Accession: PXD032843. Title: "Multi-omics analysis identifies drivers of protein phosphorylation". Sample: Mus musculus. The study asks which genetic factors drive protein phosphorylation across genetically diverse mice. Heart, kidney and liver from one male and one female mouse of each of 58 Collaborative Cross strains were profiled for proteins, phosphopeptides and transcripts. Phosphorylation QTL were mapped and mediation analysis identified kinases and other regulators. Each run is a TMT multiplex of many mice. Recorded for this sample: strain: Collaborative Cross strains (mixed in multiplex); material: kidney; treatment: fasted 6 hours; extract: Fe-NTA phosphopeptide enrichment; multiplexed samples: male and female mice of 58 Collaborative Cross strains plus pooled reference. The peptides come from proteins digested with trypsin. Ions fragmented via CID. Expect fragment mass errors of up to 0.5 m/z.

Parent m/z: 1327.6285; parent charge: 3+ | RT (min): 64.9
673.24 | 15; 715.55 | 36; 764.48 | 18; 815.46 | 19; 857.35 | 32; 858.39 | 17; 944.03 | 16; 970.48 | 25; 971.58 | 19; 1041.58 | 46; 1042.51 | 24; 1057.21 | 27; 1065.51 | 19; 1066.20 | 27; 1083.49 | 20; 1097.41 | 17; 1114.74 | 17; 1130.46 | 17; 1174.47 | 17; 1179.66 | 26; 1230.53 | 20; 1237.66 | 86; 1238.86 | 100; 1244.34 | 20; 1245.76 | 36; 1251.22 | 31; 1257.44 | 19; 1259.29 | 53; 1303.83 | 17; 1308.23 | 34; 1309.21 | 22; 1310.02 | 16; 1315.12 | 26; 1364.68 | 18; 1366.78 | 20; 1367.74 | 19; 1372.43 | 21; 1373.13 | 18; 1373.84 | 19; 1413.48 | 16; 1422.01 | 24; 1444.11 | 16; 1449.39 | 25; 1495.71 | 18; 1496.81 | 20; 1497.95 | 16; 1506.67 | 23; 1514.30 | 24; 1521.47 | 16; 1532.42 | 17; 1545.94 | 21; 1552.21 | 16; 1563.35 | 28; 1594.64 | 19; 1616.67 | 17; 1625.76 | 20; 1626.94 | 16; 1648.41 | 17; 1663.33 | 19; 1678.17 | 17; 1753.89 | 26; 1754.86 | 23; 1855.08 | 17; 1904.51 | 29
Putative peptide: [TMTpro]-RGNNS[Phospho]AVGSNADLTIEEDEEEEPVALQQAQQVR
Confidence: tentative, 50%
Other candidates: [TMTpro]-RGNNSAVGS[Phospho]NADLTIEEDEEEEPVALQQAQQVR (tentative, 45%)
The fragments leave the site open.
Source protein: Caveolae-associated protein 2 (Cavin2, Q63918) | Location: 355-387
Fragment assignments, taking the likeliest candidate: y11 = 1237.66 | b21-98^2 = 1259.29 | y9 = 1041.58 | b12-98^2 = 715.55 | b21^2 = 1308.23 | y7 = 857.35 | b17^2 = 1057.21 | y15 = 1753.89 | y8 = 970.48 | b25^2 = 1506.67 | y15 13C = 1754.86 | b22^2 or b23-98^2 = 1372.43 | y13 13C = 1496.81 | y12 = 1366.78 | b7 = 1083.49 | y12 13C = 1367.74 | b5-98 = 815.46 | y8 13C = 971.58 | b7-18 or b18-98^2 = 1065.51 | b12^2 = 764.48 | y13 = 1495.71 | y7 13C = 858.39 | b18^2 = 1114.74 | b19-98^2 = 1130.46 | b32-98^2 = 1855.08